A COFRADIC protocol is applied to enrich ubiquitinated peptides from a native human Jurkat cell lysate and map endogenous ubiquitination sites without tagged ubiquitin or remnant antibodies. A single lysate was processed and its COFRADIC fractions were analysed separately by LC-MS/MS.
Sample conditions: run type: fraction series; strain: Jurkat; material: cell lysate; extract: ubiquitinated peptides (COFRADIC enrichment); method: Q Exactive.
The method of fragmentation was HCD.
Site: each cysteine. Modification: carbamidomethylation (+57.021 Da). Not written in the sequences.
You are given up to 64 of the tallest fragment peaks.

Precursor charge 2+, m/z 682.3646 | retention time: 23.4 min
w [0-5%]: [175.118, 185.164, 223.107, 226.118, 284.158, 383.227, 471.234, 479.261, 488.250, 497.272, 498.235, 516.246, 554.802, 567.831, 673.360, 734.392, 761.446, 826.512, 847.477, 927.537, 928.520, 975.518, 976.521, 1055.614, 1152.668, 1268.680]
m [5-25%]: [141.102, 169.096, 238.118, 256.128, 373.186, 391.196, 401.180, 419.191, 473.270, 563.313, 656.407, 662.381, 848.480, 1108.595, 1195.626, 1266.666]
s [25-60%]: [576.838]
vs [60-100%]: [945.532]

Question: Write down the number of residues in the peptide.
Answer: 13 residues.

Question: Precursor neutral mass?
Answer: First m/z − 1.00728, then × 2: 1362.715 Da.

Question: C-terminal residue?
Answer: It is arginine (R).

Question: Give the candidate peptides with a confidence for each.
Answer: PASYPSVVSTLSR - confident, 99%

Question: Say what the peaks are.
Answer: y1 at 175.118; y5 at 563.313; y6 at 662.381; y7 at 761.446; y8 at 848.480; y9 at 945.532; y9^2+ at 473.270; y10 at 1108.595; y10^2+ at 554.802; y11 at 1195.626; y12 at 1266.666; b2 at 169.096; b3 at 256.128; b4 at 419.191; b5 at 516.246; b3-H2O at 238.118; b4-H2O at 401.180; b5-H2O at 498.235; a2 at 141.102; a4 at 391.196; a5 at 488.250; prec-H2O^2+ at 673.360; int. PSV at 284.158; int. PSVV at 383.227

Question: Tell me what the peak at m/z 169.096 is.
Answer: What appears at m/z 169.096 is b2, namely the first 2 residues (PA), charge 1+.

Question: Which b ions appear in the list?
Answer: b2, b3, b4 and b5.